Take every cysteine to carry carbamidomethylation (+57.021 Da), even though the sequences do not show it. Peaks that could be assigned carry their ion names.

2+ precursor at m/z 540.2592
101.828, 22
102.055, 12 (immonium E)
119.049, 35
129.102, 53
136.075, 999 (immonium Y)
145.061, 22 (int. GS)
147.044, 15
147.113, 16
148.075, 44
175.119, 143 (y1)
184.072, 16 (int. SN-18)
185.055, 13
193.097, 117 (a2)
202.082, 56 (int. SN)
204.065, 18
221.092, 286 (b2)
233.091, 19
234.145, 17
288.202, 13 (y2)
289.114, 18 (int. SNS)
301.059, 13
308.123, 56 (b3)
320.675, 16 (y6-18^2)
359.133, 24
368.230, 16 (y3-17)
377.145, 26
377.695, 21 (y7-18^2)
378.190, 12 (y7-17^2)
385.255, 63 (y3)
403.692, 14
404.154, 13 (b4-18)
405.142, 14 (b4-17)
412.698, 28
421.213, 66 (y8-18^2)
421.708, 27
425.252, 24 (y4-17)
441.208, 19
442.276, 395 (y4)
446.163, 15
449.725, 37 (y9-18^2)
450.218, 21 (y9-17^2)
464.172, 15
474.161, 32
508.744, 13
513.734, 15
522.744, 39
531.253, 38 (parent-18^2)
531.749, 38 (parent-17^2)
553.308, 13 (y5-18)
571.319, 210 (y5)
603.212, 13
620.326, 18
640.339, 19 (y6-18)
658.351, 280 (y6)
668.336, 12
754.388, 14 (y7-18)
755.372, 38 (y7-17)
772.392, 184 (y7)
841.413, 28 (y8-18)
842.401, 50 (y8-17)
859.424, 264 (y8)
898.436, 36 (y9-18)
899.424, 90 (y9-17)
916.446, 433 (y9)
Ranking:
  YGSNSEGPIR (near certain)
Formula: C45H70N14O17; Theoretical neutral mass: 1078.5043 Da; Precursor mass error: -0.5 ppm; Bond coverage: 9 of 9; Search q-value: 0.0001; Measured neutral mass: 1078.504 Da; Order not fixed by the main ion series: none

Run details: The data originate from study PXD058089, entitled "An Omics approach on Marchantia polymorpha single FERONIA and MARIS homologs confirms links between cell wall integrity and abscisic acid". Sample source (organism): Marchantia polymorpha. Conditions of this sample: run type: fraction series; material: thallus with rhizoids; pooled conditions: Tak-1, Tak-2, Mpfer-1, Mpmri-1; extract: strong cation exchange fractionation; fraction: SCX fraction 7. The digestion used trypsin. Acquisition details: instrument Q Exactive Plus, fragmentation HCD.